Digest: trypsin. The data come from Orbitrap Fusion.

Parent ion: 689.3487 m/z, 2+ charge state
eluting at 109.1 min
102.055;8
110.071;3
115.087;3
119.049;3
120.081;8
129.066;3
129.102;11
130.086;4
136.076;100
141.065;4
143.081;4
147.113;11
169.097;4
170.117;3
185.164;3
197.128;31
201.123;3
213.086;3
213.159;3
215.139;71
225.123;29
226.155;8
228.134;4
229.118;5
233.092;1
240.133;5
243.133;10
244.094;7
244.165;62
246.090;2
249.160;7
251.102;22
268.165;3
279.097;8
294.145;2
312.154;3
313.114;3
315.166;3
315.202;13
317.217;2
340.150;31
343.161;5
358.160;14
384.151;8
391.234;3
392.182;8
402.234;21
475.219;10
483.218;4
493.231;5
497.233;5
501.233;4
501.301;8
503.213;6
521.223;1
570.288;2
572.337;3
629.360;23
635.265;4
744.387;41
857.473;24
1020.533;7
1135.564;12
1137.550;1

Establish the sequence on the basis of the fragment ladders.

The precursor at m/z 689.3487, charge 2+, has a neutral mass of 1376.683 Da.

Stepping through the y ions from the C-terminus, beginning from water plus a proton (19.018):
y1 147.113: +128.095 = K
y2 244.165: +97.052 = P
y3 315.202: +71.037 = A
y4 402.234: +87.032 = S
y5 501.301: +99.067 = V
y6 572.337: +71.036 = A
y7 629.360: +57.023 = G
y8 744.387: +115.027 = D
y9 857.473: +113.086 = L/I
y10 1020.533: +163.060 = Y
y11 1135.564: +115.031 = D
End of the y ladder to MH+: 242.13 = a gap that could be E + L/I, or K + N

b-ion series, N-terminus onward, starting at 1.007 (a proton):
b2 243.133: +242.126 = a gap that could be E + L/I, or K + N
b3 358.160: +115.027 = D
b4 521.223: +163.063 = Y

From these steps alone: {242.126}DYLDGAVSAPK. Leu and Ile weigh the same, so both are written L.

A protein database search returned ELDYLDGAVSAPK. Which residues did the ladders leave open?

242.126 Da is EL, whose residues add up to 242.127.
Total: 1376.682 Da calculated, 1376.683 Da from the precursor.

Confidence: high, 99%
Explained peaks: 102.055 a1, 129.066 int(GA), 129.102 y1-H2O, 130.086 y1-NH3, 136.076 Y immonium, 147.113 y1, 169.097 int(AP), 201.123 int(LD-CO), 215.139 a2, 225.123 b2-H2O, 226.155 y2-H2O, 228.134 int(GAV), 229.118 int(LD), 243.133 b2, 244.094 int(DGA), 244.165 y2, 251.102 int(DY-CO), 279.097 int(DY), 315.166 int(GAVS), 315.202 y3, 340.150 b3-H2O, 343.161 int(DGAV), 358.160 b3, 392.182 int(LDY), 402.234 y4, 493.231 a4, 501.301 y5, 503.213 b4-H2O, 521.223 b4, 572.337 y6, 629.360 y7, 744.387 y8, 857.473 y9, 1020.533 y10, 1135.564 y11